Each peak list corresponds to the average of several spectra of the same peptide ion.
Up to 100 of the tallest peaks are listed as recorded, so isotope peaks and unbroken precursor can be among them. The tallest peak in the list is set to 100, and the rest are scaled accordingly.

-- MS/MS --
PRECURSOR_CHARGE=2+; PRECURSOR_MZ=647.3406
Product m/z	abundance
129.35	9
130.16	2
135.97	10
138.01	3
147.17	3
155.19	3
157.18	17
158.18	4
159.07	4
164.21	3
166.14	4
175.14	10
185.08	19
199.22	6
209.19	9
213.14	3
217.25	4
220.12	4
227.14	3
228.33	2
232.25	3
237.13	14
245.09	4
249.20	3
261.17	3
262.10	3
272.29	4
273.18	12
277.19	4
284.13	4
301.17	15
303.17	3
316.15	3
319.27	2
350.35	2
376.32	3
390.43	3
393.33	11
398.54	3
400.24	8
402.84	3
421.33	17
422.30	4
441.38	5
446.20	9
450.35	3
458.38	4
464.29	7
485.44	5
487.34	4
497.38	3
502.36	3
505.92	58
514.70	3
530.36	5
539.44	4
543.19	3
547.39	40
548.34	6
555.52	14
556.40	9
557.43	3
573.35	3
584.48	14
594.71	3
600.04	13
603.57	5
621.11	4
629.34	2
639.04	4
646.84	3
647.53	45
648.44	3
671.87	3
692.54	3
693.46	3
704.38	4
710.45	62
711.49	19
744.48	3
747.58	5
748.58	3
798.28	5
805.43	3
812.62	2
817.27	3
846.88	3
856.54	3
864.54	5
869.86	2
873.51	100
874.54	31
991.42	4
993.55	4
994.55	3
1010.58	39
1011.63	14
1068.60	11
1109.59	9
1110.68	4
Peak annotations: y(1) (175.14) | y(2) (232.25) | y(3) (303.17) | y(4) (450.35) | y(5) (547.39) | y(6) (710.45) | y(7) (873.51) | y(8) (1010.58) | y(8)²⁺ (505.92) | y(9) (1109.59) | y(9)²⁺ (555.52) | b(2) (185.08) | b(4) (421.33) | b(5) (584.48) | b(6) (747.58) | y(5)-NH3 (530.36) | y(6)-NH3 (693.46) | y(8)-NH3 (993.55) | a(4) (393.33) | a(2) or y(1)-H2O (157.18) | b(4) M+1 (422.30) | y(5) M+1 (548.34) | y(6) M+1 (711.49) | y(7) M+1 (874.54) | y(8)-NH3 M+1 (994.55) | y(8) M+1 (1011.63) | y(9) M+1 (1110.68)
Top candidate: ALVHYYPFAGR
Confidence: confident, 99%
Calculated monoisotopic mass: 1292.6666 Da
Intensity explained: 58%
Backbone bonds with an ion: 9 of 10
Order not shown by the fragments: A1-L2

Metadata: The sample originates from Zea mays. The technique used to fragment the peptides was HCD. Fragment m/z values are accurate only to about 0.5.